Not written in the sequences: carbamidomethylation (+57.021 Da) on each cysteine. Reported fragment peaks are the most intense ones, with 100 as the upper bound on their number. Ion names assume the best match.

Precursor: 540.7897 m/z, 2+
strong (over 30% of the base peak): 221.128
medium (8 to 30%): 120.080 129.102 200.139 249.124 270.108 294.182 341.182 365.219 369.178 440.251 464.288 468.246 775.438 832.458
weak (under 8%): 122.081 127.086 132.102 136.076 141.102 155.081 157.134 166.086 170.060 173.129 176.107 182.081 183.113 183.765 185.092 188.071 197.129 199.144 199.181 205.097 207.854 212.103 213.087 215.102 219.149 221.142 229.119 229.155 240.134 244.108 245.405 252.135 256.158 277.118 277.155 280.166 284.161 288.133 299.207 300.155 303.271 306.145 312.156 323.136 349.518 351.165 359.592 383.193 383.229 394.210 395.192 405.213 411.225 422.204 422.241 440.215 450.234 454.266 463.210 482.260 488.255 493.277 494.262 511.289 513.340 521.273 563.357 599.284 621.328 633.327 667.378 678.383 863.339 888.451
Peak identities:
y1: 166.086
y2: 294.182
y3: 365.219
y4: 464.288
y5: 563.357
y6: 678.383
y7: 775.438
y8: 832.458
b2: 249.124
b3: 306.145
y2-NH3: 277.155
b3-H2O: 288.133
b6-H2O: 599.284
a2: 221.128
int. GP-CO: 127.086
int. GP: 155.081
int. PD-CO: 185.092
int. VV: 199.144
int. AK: 200.139
int. FG: 205.097
int. PD: 213.087
int. DV: 215.102
int. GPD: 270.108
int. VAK: 299.207
int. PDV: 312.156
int. GPDV: 369.178
int. PDVV: 411.225
int. PDVVA: 482.260
imm(F): 120.080
Call: TFGPDVVAKF [confident, 99%]
PTMs: none
Calculated mass: 1079.5651 Da
Precursor error: -0.3 ppm
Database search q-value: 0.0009
Protein: Serine/threonine-protein phosphatase PP1-alpha (gsp-1, Q27497)
Location: 226-235

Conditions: The sample analysed here came from Caenorhabditis elegans. Recorded for this sample: strain: syp-4::ha(ie29); gfp::cosa-1(meIs8); genotype: HA-tagged SYP-4, GFP-tagged COSA-1; material: meiotic nuclei from germline; time: young adult (48 hours after L1); medium: peptone-enriched nematode growth medium with E. coli OP50; treatment: bait: anti-HA antibody (SYP-4::HA); extract: anti-HA immunoprecipitation, in-gel digestion. Peptides were generated by digestion with chymotrypsin.